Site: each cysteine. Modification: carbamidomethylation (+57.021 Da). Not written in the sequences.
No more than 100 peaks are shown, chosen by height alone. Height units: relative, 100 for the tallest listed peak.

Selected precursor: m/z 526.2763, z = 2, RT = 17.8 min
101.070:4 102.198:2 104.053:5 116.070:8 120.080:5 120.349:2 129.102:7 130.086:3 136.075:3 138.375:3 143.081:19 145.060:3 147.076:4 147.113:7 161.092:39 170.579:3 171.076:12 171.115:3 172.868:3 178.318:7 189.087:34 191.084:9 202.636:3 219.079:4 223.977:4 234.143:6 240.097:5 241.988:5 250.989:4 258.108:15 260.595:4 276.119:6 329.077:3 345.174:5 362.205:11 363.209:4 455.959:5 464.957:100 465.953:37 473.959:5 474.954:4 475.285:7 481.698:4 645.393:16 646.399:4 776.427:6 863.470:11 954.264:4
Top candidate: TSSMGLLQSK
Confidence in the match: 99%
Elemental formula: C43H78N12O16S
Calculated mass: 1050.5379 Da
Error: +0.1 ppm
Share of listed intensity explained: 43%
Backbone bonds with an ion: 7 of 9
Precursor neutral mass: 1050.538 Da
Order not fixed by the main ion series: T1-S2, G5-L6
Annotated peaks: 147.11 y1, 234.14 y2, 362.21 y3, 475.29 y4, 645.39 y6, 776.43 y7, 863.47 y8, 189.09 b2, 276.12 b3, 129.10 y1-H2O, 130.09 y1-NH3, 345.17 y3-NH3, 171.08 b2-H2O, 258.11 b3-H2O, 161.09 a2, 101.07 immonium Q, 104.05 immonium M, 363.21 y3 iso1, 646.40 y6 iso1

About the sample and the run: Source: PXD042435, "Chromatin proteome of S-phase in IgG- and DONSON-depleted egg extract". The specimen is from Xenopus laevis. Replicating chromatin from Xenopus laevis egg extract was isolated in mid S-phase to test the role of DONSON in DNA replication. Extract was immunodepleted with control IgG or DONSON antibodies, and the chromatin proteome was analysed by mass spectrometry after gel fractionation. Experimental condition: material: egg extract replicating chromatin; fraction: band 06. enzyme=trypsin. Acquisition instrument: Orbitrap Fusion Lumos.